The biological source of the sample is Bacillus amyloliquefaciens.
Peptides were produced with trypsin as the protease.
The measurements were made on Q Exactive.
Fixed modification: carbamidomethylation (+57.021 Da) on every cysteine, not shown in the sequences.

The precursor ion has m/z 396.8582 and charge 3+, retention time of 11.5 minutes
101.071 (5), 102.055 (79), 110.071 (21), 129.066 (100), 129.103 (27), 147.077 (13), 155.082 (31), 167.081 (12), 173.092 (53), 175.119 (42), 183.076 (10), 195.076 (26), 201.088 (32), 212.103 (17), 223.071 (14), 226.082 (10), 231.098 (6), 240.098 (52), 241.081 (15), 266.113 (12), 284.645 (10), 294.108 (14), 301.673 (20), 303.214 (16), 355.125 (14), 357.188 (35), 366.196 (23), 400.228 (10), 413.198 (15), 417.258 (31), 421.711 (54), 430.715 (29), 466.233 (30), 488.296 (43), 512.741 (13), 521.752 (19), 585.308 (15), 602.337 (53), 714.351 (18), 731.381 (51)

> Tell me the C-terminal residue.
Arginine, symbol R.

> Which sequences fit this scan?
1) EQAEENANKR | almost certain

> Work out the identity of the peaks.
101.071,imm. Q
102.055,a1
173.092,int(AE-CO)
175.119,y1
183.076,int(AE-H2O)
201.088,int(AE)
240.098,b2-H2O
241.081,b2-NH3
301.673,y5++
303.214,y2
357.188,y6-H2O++
366.196,y6++
400.228,y3-NH3
417.258,y3
421.711,y7-H2O++
430.715,y7++
466.233,y8++
488.296,y4
521.752,y9-NH3++
585.308,y5-NH3
602.337,y5
714.351,y6-NH3
731.381,y6

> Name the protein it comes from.
ATP-dependent protease ATPase subunit HslU (hslU, A0AAP4DIQ0), residues 126 to 135.

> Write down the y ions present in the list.
y1, y2, y3, y4, y5, y6, y7 and y8.

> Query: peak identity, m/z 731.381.
m/z 731.381 is labelled y6, which refers to the last 6 residues (ENANKR), charge 1+.